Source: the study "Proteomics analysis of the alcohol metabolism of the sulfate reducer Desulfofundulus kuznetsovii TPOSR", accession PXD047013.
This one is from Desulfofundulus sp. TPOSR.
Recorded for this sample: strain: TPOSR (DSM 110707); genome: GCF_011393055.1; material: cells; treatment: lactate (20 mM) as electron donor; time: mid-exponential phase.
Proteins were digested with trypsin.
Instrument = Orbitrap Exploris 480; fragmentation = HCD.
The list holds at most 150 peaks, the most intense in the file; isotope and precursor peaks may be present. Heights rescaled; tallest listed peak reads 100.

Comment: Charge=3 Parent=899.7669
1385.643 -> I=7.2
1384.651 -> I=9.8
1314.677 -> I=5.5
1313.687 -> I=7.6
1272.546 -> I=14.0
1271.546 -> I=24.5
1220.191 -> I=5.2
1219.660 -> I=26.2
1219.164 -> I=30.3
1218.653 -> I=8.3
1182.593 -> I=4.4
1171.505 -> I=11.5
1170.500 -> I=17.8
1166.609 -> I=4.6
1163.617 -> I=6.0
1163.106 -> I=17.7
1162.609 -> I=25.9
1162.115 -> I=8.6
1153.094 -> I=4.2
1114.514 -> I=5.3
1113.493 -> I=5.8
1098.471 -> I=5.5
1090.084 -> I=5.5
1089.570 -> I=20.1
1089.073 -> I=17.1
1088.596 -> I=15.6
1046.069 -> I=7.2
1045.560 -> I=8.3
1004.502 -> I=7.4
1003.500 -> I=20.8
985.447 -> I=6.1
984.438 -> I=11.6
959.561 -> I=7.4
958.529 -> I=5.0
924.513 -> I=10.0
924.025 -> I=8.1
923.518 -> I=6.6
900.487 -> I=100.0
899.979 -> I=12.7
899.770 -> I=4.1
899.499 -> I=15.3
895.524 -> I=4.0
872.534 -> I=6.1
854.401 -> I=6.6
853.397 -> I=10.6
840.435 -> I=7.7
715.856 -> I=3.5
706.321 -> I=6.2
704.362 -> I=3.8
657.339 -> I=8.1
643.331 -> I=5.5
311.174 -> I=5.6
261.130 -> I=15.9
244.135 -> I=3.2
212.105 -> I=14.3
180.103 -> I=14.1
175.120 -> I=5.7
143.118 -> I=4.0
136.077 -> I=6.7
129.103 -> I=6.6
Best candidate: LSHLGFGQYPNVITGEMFEEMAAR (confidence 90%)
Calculated mass: 2696.2727 Da
Error: +2.3 ppm
Share of listed intensity explained: 30%
Backbone bonds with an ion: 10 of 23
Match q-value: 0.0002
From protein: Putative adenylylsulfate reductase-associated electron transfer protein QmoB (SAMN02745219_03060, A0A1M6L585)
Position in protein: 258-281
Residues whose order the peaks leave open: L1-Q8, P10-V12, E19-A23
Assignments: y11 1271.55; b9 1003.50; y10 1170.50; y11 isotope 1272.55; y8 984.44; y10 isotope 1171.51; y7 853.40; y12 1384.65; b12^2+ 657.34; b8 840.44; b12 1313.69; b9 isotope 1004.50; y12 isotope 1385.64; imm Y 136.08; y7 isotope 854.40; y6 706.32; y8 isotope 985.45; y9 1113.49; y1 175.12; PNV internal 311.17; p^3+ 899.77